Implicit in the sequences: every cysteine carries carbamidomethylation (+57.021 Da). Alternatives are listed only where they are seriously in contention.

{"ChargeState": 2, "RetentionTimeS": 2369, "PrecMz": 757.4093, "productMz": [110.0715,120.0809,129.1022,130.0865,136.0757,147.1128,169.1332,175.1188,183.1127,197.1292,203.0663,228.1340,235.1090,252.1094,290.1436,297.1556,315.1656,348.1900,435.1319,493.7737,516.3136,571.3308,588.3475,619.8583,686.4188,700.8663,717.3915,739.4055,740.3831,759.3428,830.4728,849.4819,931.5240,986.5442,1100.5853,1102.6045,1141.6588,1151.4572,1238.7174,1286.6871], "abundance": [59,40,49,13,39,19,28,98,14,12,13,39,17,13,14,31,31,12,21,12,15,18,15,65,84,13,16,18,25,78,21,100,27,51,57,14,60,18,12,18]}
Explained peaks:
mz,ion
175.12,y1
290.14,y2
516.31,y4
686.42,y6
849.48,y7
986.54,y8
493.77,y8++
1100.59,y9
1286.69,y11
700.87,y12++
228.13,b2
315.17,b3
297.16,b3-H2O
252.11,int(NH)
110.07,immonium H
136.08,immonium Y
Top hit: INSVNHYGLLIDR
Probability: 99%
Modified residues: none
Calculated mass: 1512.8049 Da
Mass error: -0.5 ppm
Bonds covered: 10 of 12
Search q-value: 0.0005
Observed mass: 1512.804 Da
Stretches of unproven order: G8-L9

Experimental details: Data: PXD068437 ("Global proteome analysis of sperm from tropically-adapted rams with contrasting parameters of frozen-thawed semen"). Derived from Ovis aries. The enzyme used for digestion was trypsin. The instrument was Q Exactive Plus.